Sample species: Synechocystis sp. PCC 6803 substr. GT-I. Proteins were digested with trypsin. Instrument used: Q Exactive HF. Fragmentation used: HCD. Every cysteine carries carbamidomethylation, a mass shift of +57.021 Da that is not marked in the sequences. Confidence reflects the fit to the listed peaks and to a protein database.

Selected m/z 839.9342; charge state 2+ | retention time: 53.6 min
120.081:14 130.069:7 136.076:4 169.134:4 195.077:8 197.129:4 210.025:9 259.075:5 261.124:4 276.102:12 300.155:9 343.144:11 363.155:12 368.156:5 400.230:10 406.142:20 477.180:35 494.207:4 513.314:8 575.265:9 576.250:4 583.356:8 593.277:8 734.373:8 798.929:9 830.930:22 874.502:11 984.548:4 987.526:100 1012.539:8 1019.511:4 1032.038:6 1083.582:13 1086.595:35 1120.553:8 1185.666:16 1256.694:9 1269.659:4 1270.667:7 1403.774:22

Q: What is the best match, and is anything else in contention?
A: QM[Oxidation]FAVVPFTELPQR 99%

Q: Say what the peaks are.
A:
y3 400.230
y4 513.314
y8 987.526
y9 1086.595
y10 1185.666
y11 1256.694
y12 1403.774
b2 276.102
b4 494.207
b5 593.277
b2-17 259.075
b3-17 406.142
b4-17 477.180
b5-18 575.265
b5-17 576.250
b9-18 1019.511
precursor-18^2+ 830.930
int(VP-28) 169.134
int(VP) 197.129
immonium F 120.081

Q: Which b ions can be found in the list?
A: b2, b4 and b5.